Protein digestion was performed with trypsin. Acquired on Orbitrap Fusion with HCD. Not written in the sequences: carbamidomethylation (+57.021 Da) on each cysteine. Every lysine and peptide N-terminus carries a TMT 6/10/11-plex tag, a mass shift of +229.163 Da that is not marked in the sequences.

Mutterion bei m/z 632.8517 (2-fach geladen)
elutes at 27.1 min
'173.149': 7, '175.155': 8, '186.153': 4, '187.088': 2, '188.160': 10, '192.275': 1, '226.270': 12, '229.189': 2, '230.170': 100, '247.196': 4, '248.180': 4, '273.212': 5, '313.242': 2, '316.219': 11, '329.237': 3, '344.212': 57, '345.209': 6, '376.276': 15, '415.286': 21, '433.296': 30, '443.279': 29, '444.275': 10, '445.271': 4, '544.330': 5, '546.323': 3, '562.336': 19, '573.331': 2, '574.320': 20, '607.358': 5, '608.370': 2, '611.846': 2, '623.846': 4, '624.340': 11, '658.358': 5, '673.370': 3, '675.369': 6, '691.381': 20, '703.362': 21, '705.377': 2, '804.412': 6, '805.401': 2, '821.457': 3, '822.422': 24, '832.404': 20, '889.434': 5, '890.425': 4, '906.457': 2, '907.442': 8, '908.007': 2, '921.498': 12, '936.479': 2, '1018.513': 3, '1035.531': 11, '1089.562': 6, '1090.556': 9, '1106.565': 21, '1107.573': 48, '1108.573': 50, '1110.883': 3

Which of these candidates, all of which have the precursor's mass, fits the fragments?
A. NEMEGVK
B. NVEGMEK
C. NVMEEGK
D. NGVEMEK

Candidate C: NVMEEGK. Count of matched b and y ions: 4 for A, 6 for B, 12 for C and 4 for D.

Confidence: almost certain
Peak annotations: 230.170 intact tag | 316.219 a1 | 344.212 b1 | 376.276 y1 | 415.286 a2 | 433.296 y2 | 443.279 b2 | 544.330 y3-18 | 546.323 a3 | 562.336 y3 | 574.320 b3 | 623.846 prec-18(2+) | 624.340 prec-17(2+) | 673.370 y4-18 | 675.369 a4 | 691.381 y4 | 703.362 b4 | 804.412 y5-18 | 805.401 y5-17 | 822.422 y5 | 832.404 b5 | 889.434 b6 | 921.498 y6